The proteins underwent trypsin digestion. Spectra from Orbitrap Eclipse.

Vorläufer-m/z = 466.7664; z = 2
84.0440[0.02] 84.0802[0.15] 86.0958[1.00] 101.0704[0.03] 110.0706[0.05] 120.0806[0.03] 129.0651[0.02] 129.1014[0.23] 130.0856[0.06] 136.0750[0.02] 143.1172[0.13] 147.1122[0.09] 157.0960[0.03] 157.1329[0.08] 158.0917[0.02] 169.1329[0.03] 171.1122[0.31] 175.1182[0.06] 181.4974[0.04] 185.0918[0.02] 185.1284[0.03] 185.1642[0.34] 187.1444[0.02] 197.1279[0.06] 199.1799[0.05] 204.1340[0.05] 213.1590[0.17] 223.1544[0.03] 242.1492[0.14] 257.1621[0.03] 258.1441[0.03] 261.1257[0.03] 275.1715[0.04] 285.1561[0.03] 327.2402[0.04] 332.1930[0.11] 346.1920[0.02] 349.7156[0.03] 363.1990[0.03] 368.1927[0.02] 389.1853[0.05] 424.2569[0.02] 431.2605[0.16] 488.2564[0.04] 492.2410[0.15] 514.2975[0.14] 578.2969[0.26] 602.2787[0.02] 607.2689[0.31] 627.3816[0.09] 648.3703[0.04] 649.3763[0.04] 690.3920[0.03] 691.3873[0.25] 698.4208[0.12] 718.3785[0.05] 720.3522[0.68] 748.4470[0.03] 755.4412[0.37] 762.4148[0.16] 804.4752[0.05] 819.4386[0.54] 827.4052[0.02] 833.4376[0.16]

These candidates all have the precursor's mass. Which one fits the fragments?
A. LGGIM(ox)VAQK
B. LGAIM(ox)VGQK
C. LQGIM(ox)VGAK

B: LGAIM(ox)VGQK. Matched ions (b and y): 6 for A, 11 for B and 6 for C.

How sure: 0.99
Identified fragments: 86.0958: imm. L/I, 819.4386: y8, 755.4412: y8-CH4SO, 171.1122: b2, 578.2969: y5, 691.3873: y6, 129.1014: y1-H2O, 762.4148: y7, 431.2605: y4, 84.0802: imm. K-NH3, 514.2975: y5-CH4SO, 242.1492: b3, 143.1172: a2, 698.4208: y7-CH4SO, 332.1930: y3, 627.3816: y6-CH4SO, 147.1122: y1, 157.1329: int AI-CO, 130.0856: y1-NH3, 389.1853: int GAIM(ox), 275.1715: y2, 185.1284: int AI, 285.1561: int VGQ, 258.1441: y2-NH3, 101.0704: imm. Q, 157.0960: int VG, 257.1621: y2-H2O, 261.1257: int IM(ox), 346.1920: y6++, 84.0440: imm. Q-NH3, 129.0651: int GA